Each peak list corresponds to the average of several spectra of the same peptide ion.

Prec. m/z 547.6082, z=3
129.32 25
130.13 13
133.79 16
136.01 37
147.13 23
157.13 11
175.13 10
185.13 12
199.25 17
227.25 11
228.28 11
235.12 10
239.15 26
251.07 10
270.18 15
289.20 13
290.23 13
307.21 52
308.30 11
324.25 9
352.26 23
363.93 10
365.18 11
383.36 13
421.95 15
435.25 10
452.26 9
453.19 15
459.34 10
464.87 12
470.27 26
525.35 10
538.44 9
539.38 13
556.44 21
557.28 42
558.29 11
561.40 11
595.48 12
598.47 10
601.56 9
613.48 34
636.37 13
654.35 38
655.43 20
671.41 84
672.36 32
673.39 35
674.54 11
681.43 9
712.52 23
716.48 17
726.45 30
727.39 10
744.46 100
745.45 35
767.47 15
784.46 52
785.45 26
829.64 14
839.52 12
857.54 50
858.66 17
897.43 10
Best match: THLTYGALLNSYC[+57.0215]K, almost certain
Modified residues: carbamidomethylation on C13; Molecular formula: C73H113N19O22S; Calculated monoisotopic mass: 1639.8028 Da; Share of listed intensity explained: 66%; Bonds covered: 11 of 13; Stretches of unproven order: T1-H2, Y5-G6
Assigned peaks:
129.32 25 ?
130.13 13 ?
133.79 16 ?
136.01 37 Y immonium
147.13 23 y1
157.13 11 ?
175.13 10 ?
185.13 12 ?
199.25 17 ?
227.25 11 b4++
228.28 11 ?
235.12 10 ?
239.15 26 b2
251.07 10 ?
270.18 15 ?
289.20 13 y2-H2O
290.23 13 ?
307.21 52 y2
308.30 11 ?
324.25 9 a3
352.26 23 b3
363.93 10 b7-H2O++
365.18 11 ?
383.36 13 ?
421.95 15 ?
435.25 10 b4-H2O
452.26 9 y3-H2O
453.19 15 y3-NH3 or b4
459.34 10 ?
464.87 12 ?
470.27 26 y3
525.35 10 ?
538.44 9 ?
539.38 13 ?
556.44 21 ?
557.28 42 y4
558.29 11 y4 M+1
561.40 11 ?
595.48 12 ?
598.47 10 ?
601.56 9 ?
613.48 34 ?
636.37 13 ?
654.35 38 y5-NH3
655.43 20 y5-NH3 M+1
671.41 84 y5
672.36 32 y5 M+1
673.39 35 b6
674.54 11 b6 M+1
681.43 9 ?
712.52 23 ?
716.48 17 ?
726.45 30 b7-H2O
727.39 10 b7-H2O M+1
744.46 100 b7
745.45 35 b7 M+1
767.47 15 ?
784.46 52 y6
785.45 26 y6 M+1
829.64 14 ?
839.52 12 b8-H2O
857.54 50 b8
858.66 17 b8 M+1
897.43 10 y7

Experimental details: Biological source: Zea mays. Fragmentation = HCD. Fragments were measured at unit resolution, so match them within 0.5 m/z.